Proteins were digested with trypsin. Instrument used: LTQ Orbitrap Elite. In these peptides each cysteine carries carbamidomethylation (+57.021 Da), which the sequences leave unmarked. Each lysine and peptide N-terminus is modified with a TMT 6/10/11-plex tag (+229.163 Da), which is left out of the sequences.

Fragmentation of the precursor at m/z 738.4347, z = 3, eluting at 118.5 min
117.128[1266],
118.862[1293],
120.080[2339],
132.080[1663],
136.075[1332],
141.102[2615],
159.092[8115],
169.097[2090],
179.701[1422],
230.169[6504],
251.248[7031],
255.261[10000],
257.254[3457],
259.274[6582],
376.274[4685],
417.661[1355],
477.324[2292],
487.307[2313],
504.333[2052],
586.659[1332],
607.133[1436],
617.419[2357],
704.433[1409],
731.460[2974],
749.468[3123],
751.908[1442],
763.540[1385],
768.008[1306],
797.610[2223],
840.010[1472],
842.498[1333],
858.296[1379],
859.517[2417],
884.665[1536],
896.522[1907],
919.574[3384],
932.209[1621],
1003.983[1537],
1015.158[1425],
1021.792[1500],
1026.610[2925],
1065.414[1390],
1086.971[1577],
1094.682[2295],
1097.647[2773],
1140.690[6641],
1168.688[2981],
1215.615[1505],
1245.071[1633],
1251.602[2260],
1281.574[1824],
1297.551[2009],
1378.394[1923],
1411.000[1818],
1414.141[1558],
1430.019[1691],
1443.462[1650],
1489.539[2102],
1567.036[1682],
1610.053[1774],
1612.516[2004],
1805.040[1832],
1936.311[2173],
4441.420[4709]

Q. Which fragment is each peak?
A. 376.274 y1+, 504.333 y2+, 617.419 y3+, 731.460 y4+, 859.517 y5+, 1026.610 b7+, 1097.647 b8+, 1168.688 b9+, 487.307 y2-NH3+, 842.498 y5-NH3+, 1140.690 a9+, 159.092 W immonium, 230.169 tag ion

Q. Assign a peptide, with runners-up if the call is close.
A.
- RPLLTSEAAWQNLQK - 0.99

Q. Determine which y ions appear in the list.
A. y1, y2, y3, y4 and y5.

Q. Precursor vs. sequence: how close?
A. The m/z calculates to 738.4317, so the error is +4.0 ppm.

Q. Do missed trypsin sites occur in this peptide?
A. None present.

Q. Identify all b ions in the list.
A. b7, b8 and b9.